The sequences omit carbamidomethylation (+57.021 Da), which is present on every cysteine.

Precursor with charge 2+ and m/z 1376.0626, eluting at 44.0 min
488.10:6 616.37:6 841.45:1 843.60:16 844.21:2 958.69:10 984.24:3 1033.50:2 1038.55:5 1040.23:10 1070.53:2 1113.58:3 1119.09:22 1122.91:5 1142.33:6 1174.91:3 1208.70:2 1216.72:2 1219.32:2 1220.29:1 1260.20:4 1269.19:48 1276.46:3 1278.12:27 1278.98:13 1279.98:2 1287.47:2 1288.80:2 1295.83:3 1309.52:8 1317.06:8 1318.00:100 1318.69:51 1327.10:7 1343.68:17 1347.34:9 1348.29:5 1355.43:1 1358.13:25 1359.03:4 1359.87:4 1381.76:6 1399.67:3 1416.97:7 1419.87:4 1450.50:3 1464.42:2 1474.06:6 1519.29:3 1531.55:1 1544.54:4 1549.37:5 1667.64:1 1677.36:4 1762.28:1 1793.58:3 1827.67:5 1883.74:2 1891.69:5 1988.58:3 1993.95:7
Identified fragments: y5 616.37, y7 843.60, y8 958.69, y10 1216.72, y12 1416.97, y16 1993.95, y19++ 1119.09, b13 1464.42, b16 1793.58, y12-NH3 1399.67, b17-NH3 1891.69
First choice: EAANEAGDS(+79.97)S(+79.97)QDEAEEDVKQITVR, very high, 99%
Molecular formula: C103H169N31O53P2 | Error: +5.4 ppm | Matched intensity: 15% | Protein: DNA-directed RNA polymerase III subunit RPC5 (Polr3e, Q9CZT4) | Position in protein: 153-176 | Taxon: Mus musculus | Residues whose order the peaks leave open: E1-E5, A6-D8, S9-D12, V18-K19, Q20-R24

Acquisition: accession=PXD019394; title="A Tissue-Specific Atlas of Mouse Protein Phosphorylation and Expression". Sample species: Mus musculus. Sample details: run type: fraction series; material: testis; extract: phosphopeptides, SCX-IMAC enrichment; fraction: 5. Digestion was done with trypsin. Fragmentation was carried out by CID, with LTQ Orbitrap as the instrument. Fragment m/z values are accurate only to about 0.5.